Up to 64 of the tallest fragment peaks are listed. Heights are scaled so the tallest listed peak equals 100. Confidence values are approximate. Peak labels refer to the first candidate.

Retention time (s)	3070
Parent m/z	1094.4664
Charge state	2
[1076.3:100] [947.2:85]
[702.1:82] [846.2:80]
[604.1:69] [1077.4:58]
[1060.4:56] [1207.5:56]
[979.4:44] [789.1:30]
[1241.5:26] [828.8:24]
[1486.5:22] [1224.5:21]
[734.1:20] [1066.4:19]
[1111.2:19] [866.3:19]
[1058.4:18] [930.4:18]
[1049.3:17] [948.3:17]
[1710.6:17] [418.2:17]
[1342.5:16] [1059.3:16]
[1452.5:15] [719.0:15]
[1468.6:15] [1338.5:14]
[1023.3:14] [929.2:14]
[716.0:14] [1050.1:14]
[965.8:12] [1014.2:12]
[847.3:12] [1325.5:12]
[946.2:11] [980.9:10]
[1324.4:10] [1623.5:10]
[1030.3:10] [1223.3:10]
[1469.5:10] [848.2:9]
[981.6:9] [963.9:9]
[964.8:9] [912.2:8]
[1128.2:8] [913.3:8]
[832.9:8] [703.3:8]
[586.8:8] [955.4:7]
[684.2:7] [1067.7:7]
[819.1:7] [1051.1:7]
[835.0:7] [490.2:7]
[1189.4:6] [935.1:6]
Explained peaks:
  490.2 y_4
  702.1 y_6 +PD
  789.1 y_7 +S
  846.2 y_8 +G
  947.2 y_9 +T
  1060.4 y_10 +L
  1207.5 y_11 +F
  1338.5 y_12 +M
  1452.5 y_13 +N
  1623.5 y_15 +GN
  1710.6 y_16 +S
  955.4 y_18^2+ +QA
  1128.2 b_10
  1241.5 b_11 +L
  1342.5 b_12 +T
  1486.5 b_14 +GS
  684.2 y_6-18
  1189.4 y_11-18
  719.0 b_7-17
  1111.2 b_10-17
  1223.3 b_11-18
  1224.5 b_11-17
  1324.4 b_12-18
  1325.5 b_12-17
  1468.6 b_14-18
  604.1 b_6-18 or y_11^2+
  703.3 y_6 13C
  847.3 y_8 13C
  948.3 y_9 13C
Putative peptide: YDQASGNNMFLTGSPDDAER - near certain, 99%
Molecular formula: C90H134N26O36S
Theoretical neutral mass: 2186.9175 Da
Matched intensity: 56%
Backbone bonds with an ion: 12 of 19
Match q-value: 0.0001
Neutral mass: 2186.918 Da
Order taken from the database: Y1-D2, Q3-A4, G6-N7, P15-D16, D17-R20

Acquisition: Protease: trypsin. The peptide ions were fragmented by CID; the mass spectrometer was Orbitrap Fusion Lumos. Fragment masses are of low resolution, good to about 0.5 m/z.